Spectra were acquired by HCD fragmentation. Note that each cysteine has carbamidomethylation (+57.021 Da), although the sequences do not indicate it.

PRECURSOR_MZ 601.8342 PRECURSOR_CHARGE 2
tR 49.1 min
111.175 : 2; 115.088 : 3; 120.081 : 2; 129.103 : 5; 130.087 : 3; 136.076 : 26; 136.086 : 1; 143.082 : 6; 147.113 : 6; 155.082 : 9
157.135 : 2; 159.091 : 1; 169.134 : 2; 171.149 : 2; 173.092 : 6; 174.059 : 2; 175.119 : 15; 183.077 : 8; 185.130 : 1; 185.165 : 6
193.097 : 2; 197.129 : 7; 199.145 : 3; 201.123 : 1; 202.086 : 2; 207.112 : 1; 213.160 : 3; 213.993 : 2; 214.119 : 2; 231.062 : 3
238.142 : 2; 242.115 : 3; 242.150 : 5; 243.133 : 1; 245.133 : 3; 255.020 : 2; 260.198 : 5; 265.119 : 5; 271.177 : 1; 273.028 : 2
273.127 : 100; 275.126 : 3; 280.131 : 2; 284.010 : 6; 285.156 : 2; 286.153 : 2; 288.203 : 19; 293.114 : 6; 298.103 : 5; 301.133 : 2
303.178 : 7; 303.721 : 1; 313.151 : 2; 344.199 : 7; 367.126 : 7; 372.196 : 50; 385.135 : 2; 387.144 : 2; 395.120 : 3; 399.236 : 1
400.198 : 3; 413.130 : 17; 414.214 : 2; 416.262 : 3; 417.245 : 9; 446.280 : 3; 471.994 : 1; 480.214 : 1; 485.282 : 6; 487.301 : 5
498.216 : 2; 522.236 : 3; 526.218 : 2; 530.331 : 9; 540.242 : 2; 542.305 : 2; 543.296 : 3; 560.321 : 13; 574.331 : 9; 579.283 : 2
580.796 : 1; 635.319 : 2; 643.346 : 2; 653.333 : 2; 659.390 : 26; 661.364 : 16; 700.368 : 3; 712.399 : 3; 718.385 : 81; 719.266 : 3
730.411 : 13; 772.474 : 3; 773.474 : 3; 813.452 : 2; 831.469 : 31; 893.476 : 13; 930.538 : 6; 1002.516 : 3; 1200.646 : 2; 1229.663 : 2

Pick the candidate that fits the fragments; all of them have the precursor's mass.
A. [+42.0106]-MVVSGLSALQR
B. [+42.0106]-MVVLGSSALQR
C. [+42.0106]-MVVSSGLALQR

B.

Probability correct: 99%
Matched peaks: {"b2": 273.127, "y7": 718.385, "b3": 372.196, "y8": 831.469, "y6": 661.364, "y1": 175.119, "y5": 574.331, "y2": 303.178, "a3": 344.199, "int(VL-28)": 185.165, "b4": 485.282, "y9": 930.538, "y4": 487.301, "int(LQ)": 242.150, "int(VL)": 213.160, "y3": 416.262, "int(VV)": 199.145, "a2": 245.133, "b5": 542.305, "y2-17": 286.153, "b1": 174.059, "int(VV-28)": 171.149, "y8-18": 813.452, "int(AL-28)": 157.135, "y3-17": 399.236, "int(AL)": 185.130}